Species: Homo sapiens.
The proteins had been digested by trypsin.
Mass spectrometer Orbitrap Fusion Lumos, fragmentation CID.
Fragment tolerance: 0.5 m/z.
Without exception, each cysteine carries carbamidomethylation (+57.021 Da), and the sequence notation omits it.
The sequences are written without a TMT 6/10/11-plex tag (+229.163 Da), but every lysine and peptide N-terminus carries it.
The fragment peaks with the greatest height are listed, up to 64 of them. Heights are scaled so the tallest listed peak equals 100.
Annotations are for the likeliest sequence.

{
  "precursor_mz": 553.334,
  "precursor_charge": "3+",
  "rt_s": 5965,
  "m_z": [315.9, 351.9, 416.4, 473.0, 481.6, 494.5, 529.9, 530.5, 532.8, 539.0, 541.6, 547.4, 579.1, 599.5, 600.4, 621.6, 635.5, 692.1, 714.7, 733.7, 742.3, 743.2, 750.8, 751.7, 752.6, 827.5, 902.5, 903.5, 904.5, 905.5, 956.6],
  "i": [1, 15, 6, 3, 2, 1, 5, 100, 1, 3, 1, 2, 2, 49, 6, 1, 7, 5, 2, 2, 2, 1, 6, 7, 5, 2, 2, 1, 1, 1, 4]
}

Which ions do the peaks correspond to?
530.5 = b5++, 599.5 = y5, 351.9 = b2++, 635.5 = b7++, 600.4 = y5 isotope, 416.4 = b3++, 692.1 = b8++, 956.6 = y8, 473.0 = b4++, 733.7 = b9-H2O++

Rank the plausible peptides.
KDELDPLLTR (99%)